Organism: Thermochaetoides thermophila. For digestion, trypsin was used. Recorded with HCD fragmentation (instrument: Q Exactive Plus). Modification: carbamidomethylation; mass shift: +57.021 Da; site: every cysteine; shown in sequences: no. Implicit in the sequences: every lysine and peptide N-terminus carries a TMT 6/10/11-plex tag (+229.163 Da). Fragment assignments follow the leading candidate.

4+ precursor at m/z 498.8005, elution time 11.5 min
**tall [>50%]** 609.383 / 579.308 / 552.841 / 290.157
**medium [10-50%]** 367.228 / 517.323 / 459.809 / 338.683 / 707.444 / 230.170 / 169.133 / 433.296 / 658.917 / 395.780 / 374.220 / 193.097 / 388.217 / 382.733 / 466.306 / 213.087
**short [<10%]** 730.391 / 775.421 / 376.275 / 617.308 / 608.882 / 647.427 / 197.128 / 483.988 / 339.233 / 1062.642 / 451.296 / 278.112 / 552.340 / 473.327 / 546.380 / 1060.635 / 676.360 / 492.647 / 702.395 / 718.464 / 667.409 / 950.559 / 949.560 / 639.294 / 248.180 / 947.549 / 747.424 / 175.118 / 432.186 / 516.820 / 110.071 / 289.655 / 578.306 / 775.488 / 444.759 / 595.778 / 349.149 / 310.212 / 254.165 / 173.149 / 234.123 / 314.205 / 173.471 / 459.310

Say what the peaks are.
609.383 [y7^2+]; 579.308 [b3]; 552.841 [y6^2+]; 290.157 [b3^2+]; 367.228 [b1]; 517.323 [y5^2+]; 459.809 [y4^2+]; 338.683 [b4^2+]; 707.444 [y9^2+]; 230.170 [intact tag]; 169.133 [internal-PV-CO]; 658.917 [y8^2+]; 395.780 [y3^2+]; 388.217 [b5^2+]; 213.087 [internal-PD]; 775.421 [b5]; 376.275 [y1]; 197.128 [internal-PV]; 339.233 [a1]; 451.296 [y4-NH3^2+]; 676.360 [b4]; 110.071 [imm(H)]; 444.759 [b6^2+]; 310.212 [internal-PVL]

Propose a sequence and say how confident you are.
HPDPVLADQGKK
Conf.: 0.95

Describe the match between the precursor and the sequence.
Calc. m/z 498.8016, error -2.2 ppm.

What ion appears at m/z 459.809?
What appears at m/z 459.809 is y4^2+, namely the last 4 residues (QGKK), charge 2+.

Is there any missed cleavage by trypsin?
Missed sites: 1, after K11.

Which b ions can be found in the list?
b1, b3, b4, b5 and b6.